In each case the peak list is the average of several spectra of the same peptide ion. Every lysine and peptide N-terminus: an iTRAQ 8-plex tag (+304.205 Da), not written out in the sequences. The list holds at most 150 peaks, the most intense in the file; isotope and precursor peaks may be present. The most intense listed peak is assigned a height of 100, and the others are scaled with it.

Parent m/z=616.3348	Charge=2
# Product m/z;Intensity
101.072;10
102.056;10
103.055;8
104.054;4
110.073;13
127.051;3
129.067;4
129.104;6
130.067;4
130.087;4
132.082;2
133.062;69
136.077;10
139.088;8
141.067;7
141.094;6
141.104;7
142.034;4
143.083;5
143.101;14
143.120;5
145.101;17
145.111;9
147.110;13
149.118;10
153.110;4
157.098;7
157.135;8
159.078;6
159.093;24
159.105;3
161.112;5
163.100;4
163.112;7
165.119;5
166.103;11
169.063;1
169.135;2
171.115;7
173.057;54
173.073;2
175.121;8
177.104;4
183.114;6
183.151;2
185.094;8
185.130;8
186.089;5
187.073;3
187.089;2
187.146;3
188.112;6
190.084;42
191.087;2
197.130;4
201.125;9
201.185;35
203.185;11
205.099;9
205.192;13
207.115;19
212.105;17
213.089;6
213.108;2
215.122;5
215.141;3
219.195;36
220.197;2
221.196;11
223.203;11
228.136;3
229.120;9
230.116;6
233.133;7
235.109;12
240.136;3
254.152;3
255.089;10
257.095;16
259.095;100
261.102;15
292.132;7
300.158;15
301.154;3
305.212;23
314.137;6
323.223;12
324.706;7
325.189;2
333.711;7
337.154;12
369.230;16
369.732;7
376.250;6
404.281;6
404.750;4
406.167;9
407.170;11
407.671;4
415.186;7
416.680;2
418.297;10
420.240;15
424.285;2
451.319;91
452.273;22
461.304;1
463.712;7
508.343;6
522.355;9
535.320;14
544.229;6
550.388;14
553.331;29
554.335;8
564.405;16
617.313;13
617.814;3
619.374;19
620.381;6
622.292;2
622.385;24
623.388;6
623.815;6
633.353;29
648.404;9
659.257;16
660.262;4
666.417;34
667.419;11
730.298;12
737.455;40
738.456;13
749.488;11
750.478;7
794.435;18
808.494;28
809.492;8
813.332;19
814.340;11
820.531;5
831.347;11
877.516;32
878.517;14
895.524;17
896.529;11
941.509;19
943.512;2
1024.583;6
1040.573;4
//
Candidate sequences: {"FTIAASFGN": "very high"}
Chemical formula: C50[13C]7H86N13[15N]O16
Calculated mass: 1230.6551 Da
Explained intensity: 29%
Bonds covered: 7 of 8
Species: Escherichia coli
Matched peaks:
133.062,y1
173.057,y2-NH3
190.084,y2
191.087,y2 iso1
212.105,int. AAS-H2O
213.108,int. AAS-H2O iso1
230.116,int. AAS
292.132,int. SFG
305.212,whole tag
337.154,y3
424.285,a1
535.320,b2-H2O
553.331,b2
554.335,b2 iso1
648.404,b3-H2O
666.417,b3
667.419,b3 iso1
737.455,b4
738.456,b4 iso1
808.494,b5
809.492,b5 iso1
877.516,b6-H2O
878.517,b6-H2O iso1
895.524,b6
896.529,b6 iso1
1024.583,b7-H2O

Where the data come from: The sample derives from Escherichia coli. Precursors were fragmented using HCD.